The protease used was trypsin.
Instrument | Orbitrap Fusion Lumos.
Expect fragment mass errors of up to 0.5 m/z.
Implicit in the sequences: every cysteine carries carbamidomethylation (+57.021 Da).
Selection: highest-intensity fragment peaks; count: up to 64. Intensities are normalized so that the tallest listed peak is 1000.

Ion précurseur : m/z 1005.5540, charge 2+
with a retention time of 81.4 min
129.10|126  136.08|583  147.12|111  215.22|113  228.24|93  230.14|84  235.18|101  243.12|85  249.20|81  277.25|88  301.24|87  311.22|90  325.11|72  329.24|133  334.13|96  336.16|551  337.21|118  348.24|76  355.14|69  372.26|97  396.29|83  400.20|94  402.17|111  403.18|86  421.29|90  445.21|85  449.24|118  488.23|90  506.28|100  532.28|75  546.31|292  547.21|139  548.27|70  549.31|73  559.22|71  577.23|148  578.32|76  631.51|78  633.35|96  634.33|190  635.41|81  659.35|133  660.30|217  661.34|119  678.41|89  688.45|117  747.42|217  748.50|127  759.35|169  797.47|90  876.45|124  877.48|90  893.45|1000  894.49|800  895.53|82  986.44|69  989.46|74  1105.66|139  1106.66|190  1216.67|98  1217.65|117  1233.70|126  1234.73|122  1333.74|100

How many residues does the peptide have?
Length: 19 residues.

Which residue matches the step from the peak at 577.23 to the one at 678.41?
It works out to 101.18, which fits threonine (T) (residue mass 101.05).

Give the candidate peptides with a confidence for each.
1) GDYLGATVQVIPHITNAIK | 0.99

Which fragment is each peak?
{"129.10": "y1-18", "136.08": "immonium Y", "147.12": "y1", "243.12": "y2-17", "336.16": "b3", "445.21": "y4", "449.24": "b4", "488.23": "b5-18", "506.28": "b5", "546.31": "y5", "547.21": "y5 isotope", "549.31": "a6", "559.22": "b6-18", "577.23": "b6", "578.32": "b6 isotope", "659.35": "y6", "660.30": "b7-18", "661.34": "b7-18 isotope", "678.41": "b7", "759.35": "b8-18", "876.45": "y8-17", "877.48": "y8-17 isotope", "893.45": "y8", "986.44": "b10-18", "989.46": "y9-17", "1105.66": "y10", "1216.67": "y11-17", "1233.70": "y11", "1234.73": "y11 isotope", "1333.74": "b13-18"}